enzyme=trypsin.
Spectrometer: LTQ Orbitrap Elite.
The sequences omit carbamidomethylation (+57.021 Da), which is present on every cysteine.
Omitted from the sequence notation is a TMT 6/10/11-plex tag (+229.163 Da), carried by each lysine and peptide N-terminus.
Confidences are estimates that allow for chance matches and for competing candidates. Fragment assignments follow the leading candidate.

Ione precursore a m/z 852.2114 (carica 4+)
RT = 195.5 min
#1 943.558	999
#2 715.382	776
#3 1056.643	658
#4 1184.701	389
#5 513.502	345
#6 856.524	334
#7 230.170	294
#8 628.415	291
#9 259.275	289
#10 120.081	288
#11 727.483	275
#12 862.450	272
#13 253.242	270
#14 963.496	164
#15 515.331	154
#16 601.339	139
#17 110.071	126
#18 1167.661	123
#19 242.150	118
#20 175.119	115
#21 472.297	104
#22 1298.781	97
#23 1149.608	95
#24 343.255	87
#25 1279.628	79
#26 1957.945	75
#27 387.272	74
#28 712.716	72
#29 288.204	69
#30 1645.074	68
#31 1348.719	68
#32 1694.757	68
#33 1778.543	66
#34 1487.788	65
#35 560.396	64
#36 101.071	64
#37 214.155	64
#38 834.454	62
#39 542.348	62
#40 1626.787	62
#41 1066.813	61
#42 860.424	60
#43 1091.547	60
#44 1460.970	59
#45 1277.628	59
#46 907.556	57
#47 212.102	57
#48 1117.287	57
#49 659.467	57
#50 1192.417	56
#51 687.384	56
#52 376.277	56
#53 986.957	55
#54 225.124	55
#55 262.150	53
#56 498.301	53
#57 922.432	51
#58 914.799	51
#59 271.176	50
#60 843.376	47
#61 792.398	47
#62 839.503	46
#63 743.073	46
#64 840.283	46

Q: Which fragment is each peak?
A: 101.071 = imm(Q) | 120.081 = imm(F) | 175.119 = y1 | 214.155 = LQ-CO internal | 230.170 = cleaved tag | 242.150 = LQ internal | 271.176 = y2-NH3 | 288.204 = y2 | 343.255 = b1 | 387.272 = y3 | 472.297 = b2 | 498.301 = y4-NH3 | 515.331 = y4 | 601.339 = b3 | 628.415 = y5 | 687.384 = a4 | 715.382 = b4 | 727.483 = y6 | 834.454 = a5 | 839.503 = y7-NH3 | 856.524 = y7 | 862.450 = b5 | 943.558 = y8 | 963.496 = b6 | 1056.643 = y9 | 1184.701 = y10 | 1277.628 = b9

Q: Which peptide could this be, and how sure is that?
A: IEENFTQADKDNSGTLQLSEVIQVLR
Certainty: almost certain, 99%